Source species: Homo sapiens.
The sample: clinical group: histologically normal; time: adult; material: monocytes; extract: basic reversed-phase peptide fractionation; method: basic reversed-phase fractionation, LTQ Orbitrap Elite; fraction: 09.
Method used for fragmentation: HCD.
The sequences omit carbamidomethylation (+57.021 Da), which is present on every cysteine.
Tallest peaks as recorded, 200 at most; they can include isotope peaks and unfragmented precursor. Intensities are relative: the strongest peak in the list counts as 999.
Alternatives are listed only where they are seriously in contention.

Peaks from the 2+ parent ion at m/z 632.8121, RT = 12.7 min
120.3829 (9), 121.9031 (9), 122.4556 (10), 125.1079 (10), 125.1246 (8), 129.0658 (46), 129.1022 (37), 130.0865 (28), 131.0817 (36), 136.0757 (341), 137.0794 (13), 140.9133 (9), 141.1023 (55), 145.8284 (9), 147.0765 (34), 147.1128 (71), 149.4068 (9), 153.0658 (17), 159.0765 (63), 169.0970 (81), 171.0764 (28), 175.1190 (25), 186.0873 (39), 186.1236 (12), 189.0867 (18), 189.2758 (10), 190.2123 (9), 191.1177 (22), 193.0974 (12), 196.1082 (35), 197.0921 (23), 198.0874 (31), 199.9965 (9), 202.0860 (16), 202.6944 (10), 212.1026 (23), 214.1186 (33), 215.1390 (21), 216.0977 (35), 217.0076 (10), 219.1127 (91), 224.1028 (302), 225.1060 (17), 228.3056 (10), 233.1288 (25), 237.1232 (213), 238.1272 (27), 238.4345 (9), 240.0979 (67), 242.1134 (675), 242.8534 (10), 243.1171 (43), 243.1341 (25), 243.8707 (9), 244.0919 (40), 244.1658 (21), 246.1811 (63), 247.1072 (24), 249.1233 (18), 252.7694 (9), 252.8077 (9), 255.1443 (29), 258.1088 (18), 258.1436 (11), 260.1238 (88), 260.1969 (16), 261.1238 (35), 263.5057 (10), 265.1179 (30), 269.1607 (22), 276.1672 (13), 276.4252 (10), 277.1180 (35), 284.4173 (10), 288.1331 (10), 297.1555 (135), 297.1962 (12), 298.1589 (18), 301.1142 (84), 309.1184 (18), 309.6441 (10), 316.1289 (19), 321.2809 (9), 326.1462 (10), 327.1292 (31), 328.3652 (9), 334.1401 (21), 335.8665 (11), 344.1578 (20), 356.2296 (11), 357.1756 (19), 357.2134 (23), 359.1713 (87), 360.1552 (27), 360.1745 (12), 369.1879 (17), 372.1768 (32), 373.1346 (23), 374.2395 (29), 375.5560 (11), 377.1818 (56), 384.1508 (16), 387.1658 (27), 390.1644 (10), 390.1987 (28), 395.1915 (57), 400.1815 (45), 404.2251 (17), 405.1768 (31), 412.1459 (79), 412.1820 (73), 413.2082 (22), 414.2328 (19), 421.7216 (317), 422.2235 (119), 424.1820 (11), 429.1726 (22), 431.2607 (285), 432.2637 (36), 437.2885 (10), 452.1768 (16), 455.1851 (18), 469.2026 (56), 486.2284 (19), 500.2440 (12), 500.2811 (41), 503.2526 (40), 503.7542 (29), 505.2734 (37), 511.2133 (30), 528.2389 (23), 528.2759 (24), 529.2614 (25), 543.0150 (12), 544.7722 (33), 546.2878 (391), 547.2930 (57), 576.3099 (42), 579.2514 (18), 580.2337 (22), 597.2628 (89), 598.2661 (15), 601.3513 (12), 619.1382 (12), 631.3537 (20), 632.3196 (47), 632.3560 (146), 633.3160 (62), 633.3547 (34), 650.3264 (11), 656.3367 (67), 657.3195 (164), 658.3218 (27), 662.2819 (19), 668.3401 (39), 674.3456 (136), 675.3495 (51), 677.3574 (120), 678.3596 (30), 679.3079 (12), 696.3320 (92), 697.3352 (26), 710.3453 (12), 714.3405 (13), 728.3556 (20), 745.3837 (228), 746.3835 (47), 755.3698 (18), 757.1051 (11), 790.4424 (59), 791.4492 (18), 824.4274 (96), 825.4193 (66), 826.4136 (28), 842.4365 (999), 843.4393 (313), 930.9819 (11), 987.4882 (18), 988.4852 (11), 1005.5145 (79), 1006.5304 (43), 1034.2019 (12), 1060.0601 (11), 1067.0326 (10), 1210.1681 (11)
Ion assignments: 129.1022 [y1-H2O], 130.0865 [y1-NH3], 131.0817 [a2], 136.0757 [Y immonium], 137.0794 [Y immonium isotope], 141.1023 [int. PA-CO], 147.1128 [y1], 159.0765 [b2], 169.0970 [int. PA], 171.0764 [int. ST-H2O], 186.0873 [int. GQ], 189.0867 [int. ST], 216.0977 [int. QN(deam)-CO], 233.1288 [int. YP-CO], 237.1232 [int. TY-CO], 238.1272 [int. TY-CO isotope], 242.1134 [b3-H2O], 243.1171 [b3-H2O isotope], 244.0919 [int. QN(deam)], 246.1811 [y2], 247.1072 [int. TY-H2O], 260.1238 [b3], 261.1238 [int. YP], 265.1179 [int. TY], 297.1555 [int. PAQ], 298.1589 [int. PAQ isotope], 301.1142 [int. QN(deam)G], 356.2296 [y3-H2O], 357.2134 [y3-NH3], 374.2395 [y3], 400.1815 [int. N(deam)GQV], 405.1768 [b4-H2O], 412.1820 [int. PAQN(deam)], 413.2082 [y8-NH3²⁺], 414.2328 [y4-NH3], 421.7216 [y8²⁺], 422.2235 [y8²⁺ isotope], 429.1726 [int. QN(deam)GQ], 431.2607 [y4], 432.2637 [y4 isotope], 469.2026 [int. PAQN(deam)G], 503.2526 [y9²⁺], 503.7542 [y9²⁺ isotope], 529.2614 [y5-NH3], 544.7722 [y10-H2O²⁺], 546.2878 [y5], 547.2930 [y5 isotope], 597.2628 [int. PAQN(deam)GQ], 598.2661 [int. PAQN(deam)GQ isotope], 657.3195 [y6-NH3], 658.3218 [y6-NH3 isotope], 674.3456 [y6], 675.3495 [y6 isotope], 728.3556 [y7-NH3], 745.3837 [y7], 746.3835 [y7 isotope], 842.4365 [y8], 843.4393 [y8 isotope]
Putative peptide: ASTYPAQN(deam)GQVK [near certain, 99%]
Formula: C54H85N15O20; Precursor error: +0.1 ppm; Bonds covered: 10 of 11; Source protein: Receptor-type tyrosine-protein phosphatase C (PTPRC, P08575); Location: 1226-1237; Observed mass: 1263.610 Da; Order taken from the database: A1-S2